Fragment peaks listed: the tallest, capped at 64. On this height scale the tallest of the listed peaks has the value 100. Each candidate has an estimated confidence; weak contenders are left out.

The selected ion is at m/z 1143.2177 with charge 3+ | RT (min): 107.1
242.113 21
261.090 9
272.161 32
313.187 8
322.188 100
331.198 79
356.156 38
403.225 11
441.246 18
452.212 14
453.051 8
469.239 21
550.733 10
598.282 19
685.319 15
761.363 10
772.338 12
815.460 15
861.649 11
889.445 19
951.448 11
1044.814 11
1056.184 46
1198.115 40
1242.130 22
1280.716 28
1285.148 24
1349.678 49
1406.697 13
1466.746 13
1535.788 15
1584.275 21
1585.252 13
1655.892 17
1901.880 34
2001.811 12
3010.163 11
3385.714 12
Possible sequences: {"EMPGSN[Deamidated]IESSPEVEERPAVLSALDQSQSQPSK": "long shot, 35%", "something unlisted": "likely, 65%"}
Assignments: 331.198: y3; 889.445: y8; 1655.892: y16; 1198.115: y22(2+); 1285.148: y24(2+); 1349.678: y25(2+); 1584.275: y30(2+); 261.090: b2; 313.187: y3-18; 441.246: y4-18; 242.113: internal-PGS; 272.161: internal-LSA

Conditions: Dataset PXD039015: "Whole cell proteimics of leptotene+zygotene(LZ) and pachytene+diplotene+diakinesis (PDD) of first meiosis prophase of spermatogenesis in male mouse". The sample under study is from Mus musculus. Digestion of the proteins employed trypsin. These are HCD spectra acquired on Q Exactive Plus.